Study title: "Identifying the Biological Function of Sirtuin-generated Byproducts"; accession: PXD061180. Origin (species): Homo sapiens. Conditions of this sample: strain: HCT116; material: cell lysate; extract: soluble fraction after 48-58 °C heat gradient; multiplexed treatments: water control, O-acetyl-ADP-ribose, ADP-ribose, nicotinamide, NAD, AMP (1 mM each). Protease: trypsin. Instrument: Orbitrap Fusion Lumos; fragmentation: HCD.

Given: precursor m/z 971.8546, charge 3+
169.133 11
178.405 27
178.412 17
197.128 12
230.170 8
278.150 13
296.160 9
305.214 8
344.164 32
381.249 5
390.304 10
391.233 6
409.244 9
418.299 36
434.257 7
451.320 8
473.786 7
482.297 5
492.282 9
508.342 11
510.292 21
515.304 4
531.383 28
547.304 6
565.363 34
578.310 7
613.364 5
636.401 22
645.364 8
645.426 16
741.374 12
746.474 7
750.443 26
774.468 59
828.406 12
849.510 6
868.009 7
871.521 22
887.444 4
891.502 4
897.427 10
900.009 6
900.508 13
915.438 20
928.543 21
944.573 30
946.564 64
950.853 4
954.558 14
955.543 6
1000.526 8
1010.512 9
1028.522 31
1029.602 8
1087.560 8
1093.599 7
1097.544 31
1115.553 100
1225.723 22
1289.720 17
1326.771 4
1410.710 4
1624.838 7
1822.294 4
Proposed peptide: [+304.2071]-EGSYSSLSPPTLTPVM[+15.9949]PVNAGGK[+304.2071]
ID confidence: 0.99
Alternatives: none in contention
Cleavages seen: 17 of 22
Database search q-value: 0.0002
Protein match: Probable JmjC domain-containing histone demethylation protein 2C (JMJD1C, Q15652)
Species: Homo sapiens
Observed mass: 2912.542 Da
Order not shown by the fragments: G2-S3, P9-T11, L12-T13, P14-V15
Peak annotations:
internal PV-CO	169.133
internal PV	197.128
internal PPT-H2O	278.150
internal PPT	296.160
whole tag	305.214
internal PVM[+15.9949]	344.164
internal PPTL	409.244
b1	434.257
y1	451.320
y7²⁺	473.786
y2	508.342
internal PPTLT	510.292
y8-CH4SO²⁺	515.304
y8²⁺	547.304
y3	565.363
b3	578.310
y10-CH4SO²⁺	613.364
y4	636.401
y10²⁺	645.364
b4	741.374
y5	750.443
b5	828.406
y6	849.510
y15-CH4SO²⁺	868.009
a6	887.444
b6-H2O	897.427
y15²⁺	900.009
b6	915.438
y7	946.564
a7	1000.526
b7-H2O	1010.512
b7	1028.522
y8-CH4SO	1029.602
a8	1087.560
y8	1093.599
b8-H2O	1097.544
b8	1115.553
y10-CH4SO	1225.723
y10	1289.720
y11-CH4SO	1326.771
b11	1410.710
b13	1624.838